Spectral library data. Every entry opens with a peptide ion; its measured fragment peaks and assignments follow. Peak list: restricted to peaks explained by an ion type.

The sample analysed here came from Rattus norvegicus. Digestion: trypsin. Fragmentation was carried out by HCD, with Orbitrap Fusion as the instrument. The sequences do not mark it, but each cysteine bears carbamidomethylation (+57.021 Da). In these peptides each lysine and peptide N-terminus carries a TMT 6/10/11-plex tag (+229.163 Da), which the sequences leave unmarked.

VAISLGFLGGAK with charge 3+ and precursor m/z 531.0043
120.081 604 imm(F)
171.113 17 internal LG
228.134 19 internal LGG
230.170 264 whole tag
301.244 44 a1
329.239 103 b1
372.281 27 a2
376.276 355 y1
400.276 199 b2
447.313 112 y2
485.365 29 a3
504.335 313 y3
513.360 213 b3
561.356 999 y4
572.397 16 a4
582.382 217 b4-H2O
600.392 418 b4
674.440 125 y5
685.482 38 a5
695.465 78 b5-H2O
713.477 139 b5
742.503 15 a6
752.488 16 b6-H2O
770.498 983 b6
878.530 14 y7
889.571 156 a7
917.566 210 b7
Match confidence: 99%

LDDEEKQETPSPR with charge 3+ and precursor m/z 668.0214
158.092 87 y1-NH3
167.081 43 internal PS-H2O
175.119 177 y1
185.092 38 internal PS
230.170 999 whole tag
255.145 375 y2-NH3
272.171 144 y2
315.259 107 a1
342.178 42 y3-NH3
343.254 98 b1
439.230 71 y4-NH3
456.256 175 y4
458.282 185 b2
557.304 172 y5
573.308 304 b3
586.336 45 y8^2
594.830 162 b6^2
658.859 142 b7^2
674.354 58 a4
686.347 46 y6
702.351 119 b4
715.377 96 y10^2
716.415 39 internal KQET
723.380 165 b8^2
764.898 47 b9-H2O^2
772.891 66 y11^2
773.904 52 b9^2
803.399 56 a5
814.406 52 y7
831.394 119 b5
Match confidence: 99%

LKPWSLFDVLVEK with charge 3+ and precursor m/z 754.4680
120.080 65 imm(F)
159.092 36 imm(W)
230.170 851 whole tag
256.144 43 internal PW-CO
284.139 46 internal PW
315.259 126 a1
343.254 184 b1
350.760 230 b2^2
376.276 328 y1
487.307 46 y2-H2O
492.326 182 b4^2
505.319 348 y2
526.837 59 b5-H2O^2
535.842 545 b5^2
583.378 49 b6-H2O^2
592.385 206 b6^2
604.387 360 y3
665.917 117 b7^2
672.516 65 a2
700.513 164 b2
717.471 208 y4
723.432 999 b8^2
772.967 78 b9^2
773.468 86 b9^2 isotope
816.540 106 y5
931.569 92 y6
1070.676 40 b5
1078.626 36 y7
1445.859 70 b8
Match confidence: 99%

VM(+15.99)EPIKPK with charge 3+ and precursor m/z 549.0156
230.170 459 whole tag
301.244 342 a1
329.239 123 b1
376.276 78 y1
412.276 42 b2-CH4SO
415.797 47 y3^2
455.319 25 y2-H2O
473.329 320 y2
520.866 285 y5^2
527.684 999 precursor-CH4SO^3
541.319 99 b3-CH4SO
568.403 37 internal PIK
576.382 45 y6-H2O^2
585.387 30 y6^2
751.457 25 b5-CH4SO
830.586 32 y3
1040.725 39 y5
Match confidence: 99%

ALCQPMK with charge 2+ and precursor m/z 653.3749
133.043 23 imm(C(cam))
230.170 999 whole tag
273.212 326 a1
274.122 42 internal LC
289.097 71 internal CQ
301.207 686 b1
357.160 20 internal QPM
376.276 407 y1
386.297 150 a2
402.181 20 internal LCQ
414.292 398 b2
507.317 137 y2
546.328 238 a3
574.323 435 b3
586.360 19 y3-H2O
604.370 971 y3
644.863 29 precursor-NH3^2
674.387 268 a4
702.382 419 b4
714.418 65 y4-H2O
715.402 160 y4-NH3
732.428 68 y4
799.435 32 b5
875.433 24 y5-NH3
892.460 164 y5
902.480 40 a6
930.475 51 b6
1005.543 112 y6
Match confidence: 99%